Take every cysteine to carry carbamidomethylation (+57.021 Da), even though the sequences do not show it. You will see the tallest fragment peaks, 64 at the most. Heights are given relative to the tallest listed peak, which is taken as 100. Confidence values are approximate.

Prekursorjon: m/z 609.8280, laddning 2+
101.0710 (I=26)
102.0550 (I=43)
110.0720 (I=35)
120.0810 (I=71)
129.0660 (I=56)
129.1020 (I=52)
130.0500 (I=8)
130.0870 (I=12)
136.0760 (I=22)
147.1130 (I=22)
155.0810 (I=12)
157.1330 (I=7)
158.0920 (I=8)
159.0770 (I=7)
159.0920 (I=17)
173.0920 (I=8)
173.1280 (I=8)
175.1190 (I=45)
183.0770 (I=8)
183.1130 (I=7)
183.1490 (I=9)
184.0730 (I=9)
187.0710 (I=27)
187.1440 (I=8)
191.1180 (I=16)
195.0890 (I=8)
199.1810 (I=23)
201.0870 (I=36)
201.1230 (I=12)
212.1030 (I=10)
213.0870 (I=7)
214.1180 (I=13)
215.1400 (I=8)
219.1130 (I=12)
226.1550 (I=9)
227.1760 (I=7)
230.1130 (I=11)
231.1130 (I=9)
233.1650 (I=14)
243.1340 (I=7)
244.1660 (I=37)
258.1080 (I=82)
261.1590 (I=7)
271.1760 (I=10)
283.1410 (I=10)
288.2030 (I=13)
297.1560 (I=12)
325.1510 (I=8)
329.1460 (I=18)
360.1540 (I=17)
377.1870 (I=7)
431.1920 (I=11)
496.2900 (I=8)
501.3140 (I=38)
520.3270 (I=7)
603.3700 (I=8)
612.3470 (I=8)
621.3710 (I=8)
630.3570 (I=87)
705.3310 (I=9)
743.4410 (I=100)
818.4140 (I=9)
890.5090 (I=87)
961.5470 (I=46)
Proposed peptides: {"AGEAFIENVLR": "99%"}
Modifications: none
Chemical formula: C54H87N15O17
Precursor error: +0.8 ppm
Share of listed intensity explained: 66%
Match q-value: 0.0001
Protein: Lipoyl synthase, mitochondrial (NCU00565, Q7SF84)
Species: Neurospora crassa
Precursor neutral mass: 1217.641 Da
Residues the ladder does not order: A1-G2, N8-V9
Fragment ions:
101.0710 (I=26) a_2
102.0550 (I=43) imm E
110.0720 (I=35) ?
120.0810 (I=71) imm F
129.0660 (I=56) b_2
129.1020 (I=52) ?
130.0500 (I=8) ?
130.0870 (I=12) ?
136.0760 (I=22) ?
147.1130 (I=22) ?
155.0810 (I=12) ?
157.1330 (I=7) ?
158.0920 (I=8) y_1-NH3
159.0770 (I=7) int GE-CO
159.0920 (I=17) ?
173.0920 (I=8) int EA-CO
173.1280 (I=8) ?
175.1190 (I=45) y_1
183.0770 (I=8) int EA-H2O
183.1130 (I=7) ?
183.1490 (I=9) ?
184.0730 (I=9) ?
187.0710 (I=27) int GE
187.1440 (I=8) ?
191.1180 (I=16) int AF-CO
195.0890 (I=8) ?
199.1810 (I=23) ?
201.0870 (I=36) int EA
201.1230 (I=12) ?
212.1030 (I=10) ?
213.0870 (I=7) ?
214.1180 (I=13) int NV
215.1400 (I=8) int IE-CO
219.1130 (I=12) int AF
226.1550 (I=9) ?
227.1760 (I=7) ?
230.1130 (I=11) a_3
231.1130 (I=9) ?
233.1650 (I=14) int FI-CO
243.1340 (I=7) int IE
244.1660 (I=37) ?
258.1080 (I=82) b_3
261.1590 (I=7) int FI
271.1760 (I=10) y_2-NH3
283.1410 (I=10) ?
288.2030 (I=13) y_2
297.1560 (I=12) ?
325.1510 (I=8) ?
329.1460 (I=18) b_4
360.1540 (I=17) ?
377.1870 (I=7) ?
431.1920 (I=11) ?
496.2900 (I=8) ?
501.3140 (I=38) y_4
520.3270 (I=7) ?
603.3700 (I=8) ?
612.3470 (I=8) y_5-H2O
621.3710 (I=8) ?
630.3570 (I=87) y_5
705.3310 (I=9) ?
743.4410 (I=100) y_6
818.4140 (I=9) ?
890.5090 (I=87) y_7
961.5470 (I=46) y_8

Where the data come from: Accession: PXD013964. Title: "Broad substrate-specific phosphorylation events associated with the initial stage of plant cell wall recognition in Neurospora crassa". Derived from Neurospora crassa. Proteins were cut into peptides with trypsin. MS/MS acquired on Q Exactive.